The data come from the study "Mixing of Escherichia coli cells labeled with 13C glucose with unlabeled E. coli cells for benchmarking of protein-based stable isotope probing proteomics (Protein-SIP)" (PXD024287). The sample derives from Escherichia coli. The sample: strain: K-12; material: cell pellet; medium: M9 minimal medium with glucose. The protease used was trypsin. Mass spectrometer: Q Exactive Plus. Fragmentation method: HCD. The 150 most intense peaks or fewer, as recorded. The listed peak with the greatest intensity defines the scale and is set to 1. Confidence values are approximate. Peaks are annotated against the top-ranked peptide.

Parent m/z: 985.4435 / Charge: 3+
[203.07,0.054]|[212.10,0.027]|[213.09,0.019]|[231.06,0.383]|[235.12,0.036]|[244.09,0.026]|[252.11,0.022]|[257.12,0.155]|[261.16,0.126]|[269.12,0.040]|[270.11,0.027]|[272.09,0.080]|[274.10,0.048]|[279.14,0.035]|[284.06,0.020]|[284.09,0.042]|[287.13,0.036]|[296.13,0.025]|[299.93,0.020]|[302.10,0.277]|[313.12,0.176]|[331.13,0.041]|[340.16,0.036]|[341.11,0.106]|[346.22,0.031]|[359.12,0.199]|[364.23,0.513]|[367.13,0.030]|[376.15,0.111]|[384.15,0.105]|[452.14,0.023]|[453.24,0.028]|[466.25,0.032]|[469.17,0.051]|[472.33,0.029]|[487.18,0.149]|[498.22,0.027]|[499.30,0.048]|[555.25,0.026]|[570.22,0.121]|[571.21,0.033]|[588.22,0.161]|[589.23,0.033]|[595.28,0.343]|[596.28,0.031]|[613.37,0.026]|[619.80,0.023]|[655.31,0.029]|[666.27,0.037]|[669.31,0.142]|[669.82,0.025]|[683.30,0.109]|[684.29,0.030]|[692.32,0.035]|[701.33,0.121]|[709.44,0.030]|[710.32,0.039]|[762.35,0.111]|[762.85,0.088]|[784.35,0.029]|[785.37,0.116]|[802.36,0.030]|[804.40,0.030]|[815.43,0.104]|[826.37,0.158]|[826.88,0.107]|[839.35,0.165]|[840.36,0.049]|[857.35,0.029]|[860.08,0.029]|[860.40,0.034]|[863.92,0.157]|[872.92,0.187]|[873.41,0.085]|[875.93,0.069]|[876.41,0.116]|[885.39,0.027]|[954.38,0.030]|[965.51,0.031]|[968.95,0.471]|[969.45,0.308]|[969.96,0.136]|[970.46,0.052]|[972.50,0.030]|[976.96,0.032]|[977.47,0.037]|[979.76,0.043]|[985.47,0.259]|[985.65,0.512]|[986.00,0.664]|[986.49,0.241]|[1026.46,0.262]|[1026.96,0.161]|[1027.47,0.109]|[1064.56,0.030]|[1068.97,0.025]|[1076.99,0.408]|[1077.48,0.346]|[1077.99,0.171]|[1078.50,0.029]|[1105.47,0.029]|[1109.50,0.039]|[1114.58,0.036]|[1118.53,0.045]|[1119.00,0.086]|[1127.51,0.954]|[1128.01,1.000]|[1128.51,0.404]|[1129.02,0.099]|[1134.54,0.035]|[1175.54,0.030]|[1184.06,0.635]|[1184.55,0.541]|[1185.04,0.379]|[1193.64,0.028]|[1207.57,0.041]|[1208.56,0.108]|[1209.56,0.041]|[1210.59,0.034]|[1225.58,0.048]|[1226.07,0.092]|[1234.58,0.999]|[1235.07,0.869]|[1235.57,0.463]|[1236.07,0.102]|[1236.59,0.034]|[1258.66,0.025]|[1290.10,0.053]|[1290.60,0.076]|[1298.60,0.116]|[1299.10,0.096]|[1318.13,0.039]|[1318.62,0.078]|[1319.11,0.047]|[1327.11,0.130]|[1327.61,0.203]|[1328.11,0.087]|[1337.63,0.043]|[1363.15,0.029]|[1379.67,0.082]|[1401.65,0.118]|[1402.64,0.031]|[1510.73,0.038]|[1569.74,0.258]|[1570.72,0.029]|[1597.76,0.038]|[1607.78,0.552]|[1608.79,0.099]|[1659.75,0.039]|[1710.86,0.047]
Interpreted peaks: 203.07 = a(2) | 231.06 = b(2) | 244.09 = int(DAG) | 257.12 = int(AGQ) | 269.12 = int(GQT-H2O) | 274.10 = a(3) | 284.09 = b(3)-H2O | 287.13 = int(GQT) | 302.10 = b(3) | 331.13 = a(4) | 341.11 = b(4)-H2O | 359.12 = b(4) | 466.25 = y(3) | 469.17 = b(5)-H2O | 487.18 = b(5) | 570.22 = b(6)-H2O | 571.21 = b(6)-NH3 | 588.22 = b(6) | 589.23 = b(6) M+1 | 595.28 = y(4) | 596.28 = y(4) M+1 | 669.31 = y(10)++ | 669.82 = y(10)++ M+1 | 683.30 = b(7)-H2O | 684.29 = b(7)-NH3 | 710.32 = y(5) | 762.35 = y(11)++ | 762.85 = y(11)++ M+1 | 784.35 = b(8)-H2O | 802.36 = b(8) | 826.37 = y(12)++ | 826.88 = y(12)++ M+1 | 839.35 = y(6) | 840.36 = y(6) M+1 | 885.39 = b(9)-H2O | 954.38 = y(7) | 968.95 = y(14)++ | 969.45 = y(14)++ M+1 | 969.96 = y(14)++ M+2 | 970.46 = y(14)++ M+3 | 979.76 = prec-NH3+++ | 1026.46 = y(15)++ | 1026.96 = y(15)++ M+1 | 1076.99 = y(16)++ | 1077.48 = y(16)++ M+1 | 1077.99 = y(16)++ M+2 | 1078.50 = y(16)++ M+3 | 1118.53 = y(17)-H2O++ | 1119.00 = y(17)-NH3++ | 1127.51 = y(17)++ | 1128.01 = y(17)++ M+1 | 1128.51 = y(17)++ M+2 | 1129.02 = y(17)++ M+3 | 1175.54 = y(18)-NH3++ | 1184.06 = y(18)++ | 1184.55 = y(18)++ M+1 | 1185.04 = y(18)++ M+2 | 1225.58 = y(19)-H2O++ | 1226.07 = y(19)-NH3++ | 1234.58 = y(19)++ | 1235.07 = y(19)++ M+1 | 1235.57 = y(19)++ M+2 | 1236.07 = y(19)++ M+3 | 1290.10 = y(20)-NH3++ | 1290.60 = y(20)-NH3++ M+1 | 1298.60 = y(20)++ | 1299.10 = y(20)++ M+1 | 1318.13 = y(21)-H2O++ | 1318.62 = y(21)-NH3++ | 1327.11 = y(21)++ | 1327.61 = y(21)++ M+1 | 1328.11 = y(21)++ M+2 | 1337.63 = y(10)
Leading candidate: DDAGQTLTTDWVQWNRLDEDEQYR
How sure: 0.99
PTMs: none
Elemental formula: C126H184N36O47
Monoisotopic mass: 2953.3115 Da
Backbone bonds with an ion: 17 of 23
Source protein: Outer membrane protein assembly factor BamC (bamC, P0A903)
Position in protein: 135-158
Protein's organism: Escherichia coli